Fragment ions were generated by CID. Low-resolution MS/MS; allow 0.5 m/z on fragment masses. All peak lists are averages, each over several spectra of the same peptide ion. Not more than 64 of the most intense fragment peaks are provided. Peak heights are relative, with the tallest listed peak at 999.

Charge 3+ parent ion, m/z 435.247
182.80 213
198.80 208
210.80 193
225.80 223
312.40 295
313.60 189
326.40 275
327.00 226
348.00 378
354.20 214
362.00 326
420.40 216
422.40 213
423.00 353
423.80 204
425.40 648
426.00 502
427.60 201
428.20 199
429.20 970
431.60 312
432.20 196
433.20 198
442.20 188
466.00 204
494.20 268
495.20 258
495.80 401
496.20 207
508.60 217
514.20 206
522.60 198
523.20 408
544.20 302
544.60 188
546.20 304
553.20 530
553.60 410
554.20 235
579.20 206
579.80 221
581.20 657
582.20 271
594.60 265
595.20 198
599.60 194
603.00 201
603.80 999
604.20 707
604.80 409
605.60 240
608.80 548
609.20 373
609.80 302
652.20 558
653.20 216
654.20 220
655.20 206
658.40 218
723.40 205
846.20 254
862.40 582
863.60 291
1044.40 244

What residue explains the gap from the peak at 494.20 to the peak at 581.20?
That is a gap of 87.00, so it matches serine (S) (residue mass 87.03).

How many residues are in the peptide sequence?
12 amino acid residues.

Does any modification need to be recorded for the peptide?
No.

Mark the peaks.
ion	m/z
y3 +YLK	423.00
y4 +A	494.20
y5 +S	581.20
y8 +PLA	862.40
y8^2+	431.60
y9^2+ +K	495.80
y10^2+ +D	553.20
y11^2+ +T	603.80
b4	442.20
b7 +PLA	723.40
b7^2+	362.00
b10 +SAY	1044.40
b10^2+	523.20
b11^2+ +L	579.20
y6^2+ or b6^2+	326.40
y6 or b6	652.20
p-18^3+	429.20
y5 M+1	582.20
y8 M+1	863.60

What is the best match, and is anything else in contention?
1. PTDKPLASAYLK (99%)